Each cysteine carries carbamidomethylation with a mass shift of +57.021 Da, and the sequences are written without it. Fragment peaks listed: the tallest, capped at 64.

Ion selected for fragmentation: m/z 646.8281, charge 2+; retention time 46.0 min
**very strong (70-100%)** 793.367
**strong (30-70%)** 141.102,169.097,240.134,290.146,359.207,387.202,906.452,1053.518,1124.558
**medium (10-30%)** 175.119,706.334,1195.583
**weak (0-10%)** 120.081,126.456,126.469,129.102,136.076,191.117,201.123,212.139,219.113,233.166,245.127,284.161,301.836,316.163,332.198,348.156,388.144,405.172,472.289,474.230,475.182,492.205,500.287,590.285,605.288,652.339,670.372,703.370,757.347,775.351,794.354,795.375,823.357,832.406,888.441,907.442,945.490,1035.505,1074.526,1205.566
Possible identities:
1) PAAFISTISDDR	0.90
Modifications: none; Formula: C56H89N15O20; Calculated mass: 1291.6408 Da; Share of listed intensity explained: 92%; Bond coverage: 11 of 11; Observed mass: 1291.642 Da
Peaks accounted for:
| m/z | ion |
|---|---|
| 175.119 | y1 |
| 290.146 | y2 |
| 405.172 | y3 |
| 492.205 | y4 |
| 605.288 | y5 |
| 706.334 | y6 |
| 793.367 | y7 |
| 906.452 | y8 |
| 1053.518 | y9 |
| 1124.558 | y10 |
| 1195.583 | y11 |
| 169.097 | b2 |
| 240.134 | b3 |
| 387.202 | b4 |
| 500.287 | b5 |
| 388.144 | y3-NH3 |
| 475.182 | y4-NH3 |
| 775.351 | y7-H2O |
| 888.441 | y8-H2O |
| 1035.505 | y9-H2O |
| 141.102 | a2 |
| 212.139 | a3 |
| 359.207 | a4 |
| 472.289 | a5 |
| 191.117 | int. AF-CO |
| 201.123 | int. IS |
| 219.113 | int. AF |
| 332.198 | int. AFI |
| 120.081 | imm(F) |

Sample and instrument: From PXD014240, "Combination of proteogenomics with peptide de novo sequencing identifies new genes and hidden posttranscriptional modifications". This one is from Sordaria macrospora. The sample: strain: R19027 (wild type); genotype: wild type; genome: PRJNA391581; material: mycelium; time: 7 days; medium: BMM liquid medium; method: trypsin digestion, pH 8. Protease used: trypsin.